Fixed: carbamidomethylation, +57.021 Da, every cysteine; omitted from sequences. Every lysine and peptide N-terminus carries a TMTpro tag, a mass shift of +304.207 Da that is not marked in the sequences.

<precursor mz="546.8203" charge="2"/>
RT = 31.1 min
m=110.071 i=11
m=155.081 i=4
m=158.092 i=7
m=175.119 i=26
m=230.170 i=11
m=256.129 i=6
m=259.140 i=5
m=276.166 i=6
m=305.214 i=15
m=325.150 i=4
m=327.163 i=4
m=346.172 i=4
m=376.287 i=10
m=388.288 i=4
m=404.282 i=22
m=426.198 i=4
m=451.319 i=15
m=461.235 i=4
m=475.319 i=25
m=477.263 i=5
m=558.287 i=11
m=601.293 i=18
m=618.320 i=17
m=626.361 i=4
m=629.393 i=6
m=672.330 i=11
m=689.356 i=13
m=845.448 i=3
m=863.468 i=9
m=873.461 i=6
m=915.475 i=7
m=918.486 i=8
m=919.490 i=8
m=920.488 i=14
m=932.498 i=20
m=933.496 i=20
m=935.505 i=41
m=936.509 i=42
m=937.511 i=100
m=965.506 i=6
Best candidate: VAPGTSTR
Confidence: 0.99
Mods: only the fixed ones
Cleavages seen: 5 of 7
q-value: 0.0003
Protein match: Large ribosomal subunit protein mL53 (Mrpl53, Q9D1H8)
Protein positions: 110-117
Protein's organism: Mus musculus
Matched peaks: y1-NH3 = 158.092; y1 = 175.119; int(PGT) = 256.129; y2-NH3 = 259.140; y2 = 276.166; whole tag = 305.214; int(APGT) = 327.163; y3-NH3 = 346.172; a1 = 376.287; b1 = 404.282; b2 = 475.319; y6-NH3 = 601.293; y6 = 618.320; b4 = 629.393; y7-NH3 = 672.330; y7 = 689.356

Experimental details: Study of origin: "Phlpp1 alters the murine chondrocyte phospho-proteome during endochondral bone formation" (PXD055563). Sample organism: Mus musculus. Recorded for this sample: material: chondrocytes; extract: total protein (unenriched); fraction: 01. Protein digestion was performed with trypsin. These spectra were measured on Orbitrap Fusion Lumos.